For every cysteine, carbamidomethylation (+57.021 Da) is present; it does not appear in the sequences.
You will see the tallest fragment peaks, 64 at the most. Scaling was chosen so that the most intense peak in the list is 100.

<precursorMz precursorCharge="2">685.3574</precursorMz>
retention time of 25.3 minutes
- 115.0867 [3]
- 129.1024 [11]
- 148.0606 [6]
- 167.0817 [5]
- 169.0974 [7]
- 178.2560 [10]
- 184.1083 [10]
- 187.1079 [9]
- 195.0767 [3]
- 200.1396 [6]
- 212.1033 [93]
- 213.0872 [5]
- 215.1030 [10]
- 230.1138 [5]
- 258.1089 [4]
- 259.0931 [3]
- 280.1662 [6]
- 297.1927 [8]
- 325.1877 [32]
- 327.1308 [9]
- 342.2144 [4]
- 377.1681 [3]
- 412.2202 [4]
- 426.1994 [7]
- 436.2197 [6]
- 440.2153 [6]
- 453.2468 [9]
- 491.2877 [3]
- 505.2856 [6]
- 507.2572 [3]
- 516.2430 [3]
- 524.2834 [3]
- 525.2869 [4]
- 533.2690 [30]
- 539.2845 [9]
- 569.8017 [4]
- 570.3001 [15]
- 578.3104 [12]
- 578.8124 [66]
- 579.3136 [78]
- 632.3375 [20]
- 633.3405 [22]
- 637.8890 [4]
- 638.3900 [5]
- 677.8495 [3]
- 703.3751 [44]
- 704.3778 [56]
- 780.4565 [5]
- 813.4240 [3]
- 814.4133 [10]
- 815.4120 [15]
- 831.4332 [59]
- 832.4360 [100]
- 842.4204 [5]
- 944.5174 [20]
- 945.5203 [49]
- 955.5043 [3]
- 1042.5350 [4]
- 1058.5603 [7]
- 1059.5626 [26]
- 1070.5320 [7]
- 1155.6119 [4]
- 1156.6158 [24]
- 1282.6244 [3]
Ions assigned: 148.0606 (y1) | 377.1681 (y3) | 533.2690 (y4) | 632.3375 (y5) | 703.3751 (y6) | 831.4332 (y7) | 944.5174 (y8) | 1058.5603 (y9) | 1155.6119 (y10) | 578.3104 (y10(2+)) | 215.1030 (b2) | 426.1994 (b4) | 539.2845 (b5) | 258.1089 (y2-H2O) | 259.0931 (y2-NH3) | 516.2430 (y4-NH3) | 813.4240 (y7-H2O) | 814.4133 (y7-NH3) | 569.8017 (y10-NH3(2+)) | 187.1079 (a2) | 325.1877 (internal PNI) | 327.1308 (internal DPN) | 440.2153 (internal DPNI) | 453.2468 (internal PNIQ) | 524.2834 (internal PNIQA)
Rank 1: VDPNIQAVRTQE (prob. 99%)
Formula: C57H96N18O21
Mass error: +0.4 ppm
Share of listed intensity explained: 32%
Cleavages seen: 9 of 11
Precursor neutral mass: 1368.700 Da

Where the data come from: Origin (species): Homo sapiens. Experimental condition: material: cell lysate affinity pull-down; extract: anti-HA pull-down. Cleaved with Glu-C. The mass spectrometer used was Orbitrap Fusion Lumos, with HCD as the fragmentation method.